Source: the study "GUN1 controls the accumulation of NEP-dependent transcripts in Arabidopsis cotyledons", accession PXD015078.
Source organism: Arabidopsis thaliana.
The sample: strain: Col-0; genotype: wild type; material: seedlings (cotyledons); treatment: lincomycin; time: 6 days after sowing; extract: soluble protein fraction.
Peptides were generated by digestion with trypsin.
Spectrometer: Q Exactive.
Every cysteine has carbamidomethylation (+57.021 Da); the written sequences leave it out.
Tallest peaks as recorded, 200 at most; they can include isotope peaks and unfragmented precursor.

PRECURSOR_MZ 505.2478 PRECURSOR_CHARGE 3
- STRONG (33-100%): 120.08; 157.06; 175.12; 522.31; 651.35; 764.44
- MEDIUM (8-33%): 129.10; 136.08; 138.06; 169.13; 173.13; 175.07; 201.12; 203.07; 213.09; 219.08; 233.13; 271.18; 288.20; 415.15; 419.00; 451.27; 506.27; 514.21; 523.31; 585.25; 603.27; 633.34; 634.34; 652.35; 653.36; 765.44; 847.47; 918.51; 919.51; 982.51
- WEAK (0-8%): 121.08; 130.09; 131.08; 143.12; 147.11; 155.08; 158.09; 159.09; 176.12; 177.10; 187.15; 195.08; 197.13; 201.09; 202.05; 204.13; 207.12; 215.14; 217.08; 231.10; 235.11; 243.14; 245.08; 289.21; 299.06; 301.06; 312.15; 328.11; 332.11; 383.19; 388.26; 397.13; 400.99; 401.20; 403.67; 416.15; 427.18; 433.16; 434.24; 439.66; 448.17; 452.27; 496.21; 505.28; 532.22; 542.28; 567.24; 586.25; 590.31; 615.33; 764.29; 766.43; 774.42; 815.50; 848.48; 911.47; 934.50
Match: SDETVAM[+15.9949]IEAYLR
Estimated probability: 0.99
PTMs: oxidation on M7 | Precursor error: +5.6 ppm | Explained intensity: 71% | Bonds covered: 11 of 12 | Observed mass: 1512.722 Da | Residues the ladder does not order: S1-D2
Peaks accounted for: y1 +R (175.12); y2 +L (288.20); y3 +Y (451.27); y4 +A (522.31); y5 +E (651.35); y6 +I (764.44); y7 +M[+15.9949] (911.47); y8 +A (982.51); b2 +SD (203.07); b3 +E (332.11); b4 +T (433.16); b5 +V (532.22); b6 +A (603.27); y1-NH3 (158.09); y2-NH3 (271.18); y3-NH3 (434.24); y5-H2O (633.34); y8-CH4SO (918.51); b4-H2O (415.15); b5-H2O (514.21); b6-H2O (585.25); a2 (175.07); internal TV-CO (173.13); internal EA (201.09); internal TV (201.12); internal AY-CO (207.12); internal ET-H2O (213.09); internal IE-CO (215.14); internal DE-CO (217.08); internal AM[+15.9949] (219.08); internal ET (231.10); internal AY (235.11); internal IE (243.14); internal DE (245.08); Imm-Y (136.08); y1 isotope (176.12); y2 isotope (289.21); b4-H2O isotope (416.15); y3 isotope (452.27); y4 isotope (523.31); b6-H2O isotope (586.25); y5-H2O isotope (634.34); y5 isotope (652.35); y5 2nd isotope (653.36); y6 isotope (765.44); y8-CH4SO isotope (919.51)